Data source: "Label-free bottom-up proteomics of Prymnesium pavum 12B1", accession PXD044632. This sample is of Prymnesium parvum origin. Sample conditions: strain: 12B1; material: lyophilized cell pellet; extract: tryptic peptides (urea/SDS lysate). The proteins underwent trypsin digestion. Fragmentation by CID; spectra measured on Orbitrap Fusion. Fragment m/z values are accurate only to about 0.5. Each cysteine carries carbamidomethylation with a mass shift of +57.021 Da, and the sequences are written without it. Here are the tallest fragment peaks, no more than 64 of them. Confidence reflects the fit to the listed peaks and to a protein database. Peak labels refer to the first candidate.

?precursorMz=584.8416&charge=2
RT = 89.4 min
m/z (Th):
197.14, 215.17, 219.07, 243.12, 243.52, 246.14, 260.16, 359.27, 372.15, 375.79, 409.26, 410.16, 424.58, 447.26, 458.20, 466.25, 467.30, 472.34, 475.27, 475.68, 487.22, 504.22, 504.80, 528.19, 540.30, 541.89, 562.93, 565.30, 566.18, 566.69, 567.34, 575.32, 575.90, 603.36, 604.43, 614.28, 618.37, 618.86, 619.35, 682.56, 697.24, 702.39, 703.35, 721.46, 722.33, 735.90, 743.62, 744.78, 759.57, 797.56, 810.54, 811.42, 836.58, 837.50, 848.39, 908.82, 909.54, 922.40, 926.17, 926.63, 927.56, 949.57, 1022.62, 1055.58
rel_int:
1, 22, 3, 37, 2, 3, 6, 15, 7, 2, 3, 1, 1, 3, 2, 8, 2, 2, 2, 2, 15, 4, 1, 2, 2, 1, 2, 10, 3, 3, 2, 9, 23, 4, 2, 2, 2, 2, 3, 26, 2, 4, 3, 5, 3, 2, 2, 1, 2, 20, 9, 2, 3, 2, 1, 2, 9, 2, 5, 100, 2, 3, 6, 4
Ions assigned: y2+ +LK at 260.16, y3+ +V at 359.27, y4+ +I at 472.34, y6+ +PL at 682.56, y7+ +D at 797.56, y8+ +E at 926.63, y9+ +E at 1055.58, b2+ +LE at 243.12, b3+ +E at 372.15, b4+ +D at 487.22, b7+ +PLI at 810.54, b8+ +V at 909.54, b9+ +L at 1022.62, a2+ at 215.17, p-H2O++ at 575.90, b7+ 13C at 811.42, y8+ 13C at 927.56
Hits:
  LEEDPLIVLK | secure, 99%
Modifications: none | Theoretical neutral mass: 1167.6751 Da | Intensity explained: 70% | Bond coverage: 8 of 9 | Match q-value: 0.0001 | Source protein: Uncharacterized protein (AB1Y20_004799, A0AB34IZ53) | Order not fixed by the main ion series: P5-L6